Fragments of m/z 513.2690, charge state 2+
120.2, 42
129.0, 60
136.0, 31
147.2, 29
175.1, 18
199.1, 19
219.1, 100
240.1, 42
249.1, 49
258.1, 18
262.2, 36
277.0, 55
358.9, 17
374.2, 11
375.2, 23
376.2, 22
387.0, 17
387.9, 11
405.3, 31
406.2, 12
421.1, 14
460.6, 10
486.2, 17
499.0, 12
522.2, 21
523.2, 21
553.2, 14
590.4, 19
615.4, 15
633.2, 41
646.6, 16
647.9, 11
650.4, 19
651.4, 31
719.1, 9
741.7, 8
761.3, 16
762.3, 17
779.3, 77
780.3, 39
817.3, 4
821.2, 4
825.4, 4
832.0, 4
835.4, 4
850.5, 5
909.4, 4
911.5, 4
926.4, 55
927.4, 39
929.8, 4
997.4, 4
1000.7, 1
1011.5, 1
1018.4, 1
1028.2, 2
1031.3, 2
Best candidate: VFEQFLDK (firm)
Formula: C49H72N10O14
Theoretical neutral mass: 1024.5229 Da
Mass error: +0.5 ppm
Backbone bonds with an ion: 7 of 7
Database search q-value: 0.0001
Taxon: Xenopus laevis
Neutral mass: 1024.523 Da
Order not fixed by the main ion series: none
Interpreted peaks:
120.2	immonium F
129.0	y1-H2O
147.2	y1
219.1	a2
262.2	y2
375.2	y3
376.2	b3
486.2	b4-H2O
522.2	y4
650.4	y5
651.4	b5
761.3	y6-H2O
762.3	y6-NH3
779.3	y6
780.3	y6 isotope
909.4	y7-NH3
926.4	y7
927.4	y7 isotope

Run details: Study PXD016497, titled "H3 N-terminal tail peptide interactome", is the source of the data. The sample was sourced from Xenopus laevis. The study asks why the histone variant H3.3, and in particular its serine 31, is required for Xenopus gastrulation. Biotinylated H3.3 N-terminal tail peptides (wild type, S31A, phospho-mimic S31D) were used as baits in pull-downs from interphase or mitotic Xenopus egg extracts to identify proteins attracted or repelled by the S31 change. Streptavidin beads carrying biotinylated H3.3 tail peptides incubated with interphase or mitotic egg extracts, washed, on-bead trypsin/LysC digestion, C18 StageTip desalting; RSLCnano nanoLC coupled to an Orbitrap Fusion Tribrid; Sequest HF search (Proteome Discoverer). Experimental condition: material: egg extract; extract: biotinylated H3.3 N-terminal tail peptide pull-down, streptavidin beads. Proteolysis was carried out with trypsin. Fragmented by HCD. Fragment m/z values are accurate only to about 0.5.